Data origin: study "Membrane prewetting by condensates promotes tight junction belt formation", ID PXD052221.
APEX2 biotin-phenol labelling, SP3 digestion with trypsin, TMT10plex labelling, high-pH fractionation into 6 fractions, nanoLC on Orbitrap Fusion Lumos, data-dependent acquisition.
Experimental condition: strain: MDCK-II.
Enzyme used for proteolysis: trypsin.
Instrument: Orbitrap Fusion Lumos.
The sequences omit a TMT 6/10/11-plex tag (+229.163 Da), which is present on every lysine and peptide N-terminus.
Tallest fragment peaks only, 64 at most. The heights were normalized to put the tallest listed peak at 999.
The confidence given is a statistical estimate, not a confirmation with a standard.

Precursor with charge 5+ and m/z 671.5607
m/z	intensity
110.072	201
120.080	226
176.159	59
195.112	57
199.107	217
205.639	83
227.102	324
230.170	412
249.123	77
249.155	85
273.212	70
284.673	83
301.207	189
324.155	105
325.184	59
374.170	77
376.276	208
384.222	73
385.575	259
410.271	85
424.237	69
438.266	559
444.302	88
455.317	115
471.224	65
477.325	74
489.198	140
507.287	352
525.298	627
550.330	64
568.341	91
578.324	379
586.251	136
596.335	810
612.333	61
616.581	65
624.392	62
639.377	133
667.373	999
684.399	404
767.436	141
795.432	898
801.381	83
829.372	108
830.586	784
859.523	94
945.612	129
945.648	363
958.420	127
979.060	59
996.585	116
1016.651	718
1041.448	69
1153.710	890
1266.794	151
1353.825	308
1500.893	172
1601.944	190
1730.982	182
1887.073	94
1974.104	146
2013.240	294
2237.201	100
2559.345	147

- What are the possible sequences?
  - AHSAAQPPEFDSGVETFSIHADKPK (99%)

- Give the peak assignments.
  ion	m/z
y1	376.276
y3	830.586
y4	945.612
y5	1016.651
y6	1153.710
y7	1266.794
y8	1353.825
y9	1500.893
y10	1601.944
y11	1730.982
y13	1887.073
y14	1974.104
y19	2559.345
b1	301.207
b2	438.266
b3	525.298
b4	596.335
b5	667.373
b6	795.432
y2-H2O	455.317
b3-H2O	507.287
b4-H2O	578.324
b5-H2O 2+	325.184
a1	273.212
a2	410.271
a4	568.341
a5	639.377
a6	767.436
internal PP	195.112
internal PE-CO	199.107
internal PE	227.102
internal TF	249.123
internal PPE	324.155
internal PEF	374.170
internal PPEF	471.224
internal PEFD	489.198
internal PPEFD	586.251
imm(H)	110.072
imm(F)	120.080
tag ion	230.170

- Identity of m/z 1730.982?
  m/z 1730.982 is identified as y11, representing the last 11 residues (ETFSIHADKPK), charge 1+.

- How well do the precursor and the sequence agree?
  Calculation gives m/z 671.5605, hence an error of +0.3 ppm.

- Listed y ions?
  y1, y3, y4, y5, y6, y7, y8, y9, y10, y11, y13, y14 and y19.

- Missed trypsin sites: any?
  No, none.